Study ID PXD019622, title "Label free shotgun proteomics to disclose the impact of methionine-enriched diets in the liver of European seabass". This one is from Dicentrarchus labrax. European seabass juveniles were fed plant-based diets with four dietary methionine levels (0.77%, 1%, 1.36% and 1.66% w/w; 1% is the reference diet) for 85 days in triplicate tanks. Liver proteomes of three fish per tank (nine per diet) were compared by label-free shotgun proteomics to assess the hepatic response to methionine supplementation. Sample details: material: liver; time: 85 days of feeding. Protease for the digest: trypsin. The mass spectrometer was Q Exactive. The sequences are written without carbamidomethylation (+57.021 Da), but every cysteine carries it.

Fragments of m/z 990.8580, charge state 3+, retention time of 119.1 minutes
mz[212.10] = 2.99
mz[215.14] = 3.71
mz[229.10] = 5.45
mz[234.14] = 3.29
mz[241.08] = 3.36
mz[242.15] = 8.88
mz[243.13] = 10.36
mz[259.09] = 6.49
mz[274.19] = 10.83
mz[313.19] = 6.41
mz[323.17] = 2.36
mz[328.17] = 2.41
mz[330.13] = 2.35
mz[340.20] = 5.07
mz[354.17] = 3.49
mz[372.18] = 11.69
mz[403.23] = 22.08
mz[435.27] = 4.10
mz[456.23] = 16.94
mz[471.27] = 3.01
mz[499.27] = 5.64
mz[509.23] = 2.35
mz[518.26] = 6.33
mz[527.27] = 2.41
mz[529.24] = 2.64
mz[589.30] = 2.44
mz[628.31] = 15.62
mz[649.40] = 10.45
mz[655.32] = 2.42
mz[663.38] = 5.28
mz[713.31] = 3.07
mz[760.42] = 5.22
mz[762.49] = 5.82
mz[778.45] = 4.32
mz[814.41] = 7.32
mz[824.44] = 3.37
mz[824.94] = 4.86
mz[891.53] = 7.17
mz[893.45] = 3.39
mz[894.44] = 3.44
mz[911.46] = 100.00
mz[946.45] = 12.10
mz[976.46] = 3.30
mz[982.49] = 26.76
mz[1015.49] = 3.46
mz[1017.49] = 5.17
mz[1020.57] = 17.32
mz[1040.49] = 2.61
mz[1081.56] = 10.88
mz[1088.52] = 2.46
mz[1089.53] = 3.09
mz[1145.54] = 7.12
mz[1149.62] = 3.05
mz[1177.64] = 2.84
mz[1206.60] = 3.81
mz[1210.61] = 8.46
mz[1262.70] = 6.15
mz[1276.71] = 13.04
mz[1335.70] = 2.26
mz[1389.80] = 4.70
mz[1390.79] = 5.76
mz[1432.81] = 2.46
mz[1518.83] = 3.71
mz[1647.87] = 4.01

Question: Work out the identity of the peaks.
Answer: 274.19 y(2) | 403.23 y(3) | 518.26 y(4) | 589.30 y(5) | 814.41 y(7) | 911.46 y(8) | 456.23 y(8)(2+) | 982.49 y(9) | 1081.56 y(10) | 1210.61 y(11) | 242.15 b(3) | 313.19 b(4) | 499.27 b(5) | 628.31 b(6) | 1177.64 b(11) | 1276.71 b(12) | 1518.83 b(14) | 1647.87 b(15) | 824.44 b(15)(2+) | 893.45 y(8)-H2O | 894.44 y(8)-NH3 | 471.27 a(5) | 212.10 int. PN | 215.14 int. IE-CO | 241.08 int. EE-H2O | 243.13 int. IE | 259.09 int. EE | 323.17 int. PPQ | 340.20 int. PNK | 354.17 int. IEE-H2O | 372.18 int. IEE | 509.23 int. PPQAN[Deamidated] | 649.40 int. PNKPLV | 824.94 b(15)(2+)+i

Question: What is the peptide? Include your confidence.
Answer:
1. AAVAWEPNKPLVIEEIEVAPPQAN[Deamidated]EVR - 0.99

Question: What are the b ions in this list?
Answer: b3, b4, b5, b6, b11, b12, b14 and b15.